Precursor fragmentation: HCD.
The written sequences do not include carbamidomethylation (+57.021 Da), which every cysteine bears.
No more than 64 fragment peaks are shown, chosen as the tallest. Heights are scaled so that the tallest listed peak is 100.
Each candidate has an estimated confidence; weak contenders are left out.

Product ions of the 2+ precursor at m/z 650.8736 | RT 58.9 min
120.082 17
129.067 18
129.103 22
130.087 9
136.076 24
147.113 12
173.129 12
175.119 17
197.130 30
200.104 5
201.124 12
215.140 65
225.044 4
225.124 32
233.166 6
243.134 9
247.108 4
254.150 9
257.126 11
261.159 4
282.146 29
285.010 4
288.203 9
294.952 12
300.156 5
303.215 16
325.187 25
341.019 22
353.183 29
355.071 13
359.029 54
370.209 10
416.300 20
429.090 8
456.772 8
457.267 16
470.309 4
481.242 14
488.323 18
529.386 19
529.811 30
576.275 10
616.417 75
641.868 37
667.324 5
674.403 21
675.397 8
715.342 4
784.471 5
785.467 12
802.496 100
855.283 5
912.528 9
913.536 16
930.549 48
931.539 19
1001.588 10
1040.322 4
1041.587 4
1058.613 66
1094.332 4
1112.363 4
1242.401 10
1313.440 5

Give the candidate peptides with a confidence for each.
EIGAQWSILRK (confident)

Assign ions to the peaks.
147.113 is y1; 303.215 is y2; 416.300 is y3; 529.386 is y4; 616.417 is y5; 802.496 is y6; 930.549 is y7; 1001.588 is y8; 1058.613 is y9; 529.811 is y9++; 243.134 is b2; 300.156 is b3; 129.103 is y1-H2O; 130.087 is y1-NH3; 785.467 is y6-NH3; 913.536 is y7-NH3; 456.772 is y7-H2O++; 457.267 is y7-NH3++; 1041.587 is y9-NH3; 225.124 is b2-H2O; 282.146 is b3-H2O; 353.183 is b4-H2O; 481.242 is b5-H2O; 667.324 is b6-H2O; 215.140 is a2; 641.868 is precursor-H2O++; 129.067 is internal GA; 173.129 is internal SI-CO; 200.104 is internal AQ; 201.124 is internal SI; 257.126 is internal GAQ; 370.209 is internal IGAQ; 470.309 is internal SILR

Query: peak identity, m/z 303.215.
m/z 303.215 is identified as y2, representing the last 2 residues (RK), charge 1+.

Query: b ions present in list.
b2 and b3.

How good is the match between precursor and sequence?
Using the theoretical m/z of 650.8722, one obtains an error of +2.1 ppm.

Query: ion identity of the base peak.
That's y6 at m/z 802.496, in other words the last 6 residues (WSILRK), charge 1+.